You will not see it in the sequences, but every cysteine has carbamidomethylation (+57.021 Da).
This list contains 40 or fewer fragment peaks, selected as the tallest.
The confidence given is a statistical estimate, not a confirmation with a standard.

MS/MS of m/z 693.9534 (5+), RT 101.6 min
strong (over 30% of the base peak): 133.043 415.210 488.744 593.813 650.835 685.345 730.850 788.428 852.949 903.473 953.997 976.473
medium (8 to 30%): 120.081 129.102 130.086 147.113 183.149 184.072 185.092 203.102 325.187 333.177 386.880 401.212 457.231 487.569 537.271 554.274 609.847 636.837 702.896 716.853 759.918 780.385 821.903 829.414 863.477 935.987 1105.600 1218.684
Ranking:
1. MRAVYAHFPINCVTTEGNSVIEIRNFLGEK, 99%
Chemical formula: C153H241N43O45S2; Calculated mass: 3464.7333 Da; Precursor mass error: -0.8 ppm; Explained intensity: 85%; Bond coverage: 17 of 29; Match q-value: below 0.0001; Source protein: Large ribosomal subunit protein uL6 (LOC113497792, A0A7E5VYY3); Protein positions: 90-119; Organism: Trichoplusia ni; Precursor neutral mass: 3464.731 Da; Order not shown by the fragments: M1-H7, S19-V20, E22-I23, R24-L27, G28-E29
Interpreted peaks: 120.081 = Imm-F; 129.102 = y1-H2O; 130.086 = y1-NH3; 133.043 = Imm-C(cam); 147.113 = y1; 185.092 = TT-H2O internal; 203.102 = TT internal; 325.187 = PIN internal; 333.177 = y3; 415.210 = b7++; 487.569 = b12+++; 488.744 = b8++; 537.271 = b9++; 554.274 = b14+++; 593.813 = b10++; 609.847 = y10++; 650.835 = b11++; 702.896 = y12++; 730.850 = b12++; 759.918 = y13++; 780.385 = b13++; 788.428 = y14++; 821.903 = b14-H2O++; 829.414 = b7; 852.949 = y15++; 863.477 = y7; 903.473 = y16++; 953.997 = y17++; 976.473 = b8; 1105.600 = y9; 1218.684 = y10

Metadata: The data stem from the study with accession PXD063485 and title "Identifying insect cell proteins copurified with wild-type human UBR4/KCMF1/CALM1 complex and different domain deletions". Sample source (organism): Trichoplusia ni. Recorded for this sample: strain: High Five cells; material: purified recombinant human UBR4/KCMF1/CALM1 complex with copurified insect proteins; extract: HisTrap affinity and size-exclusion purification. Protease: trypsin. Fragmentation by HCD; spectra measured on Orbitrap Exploris 480.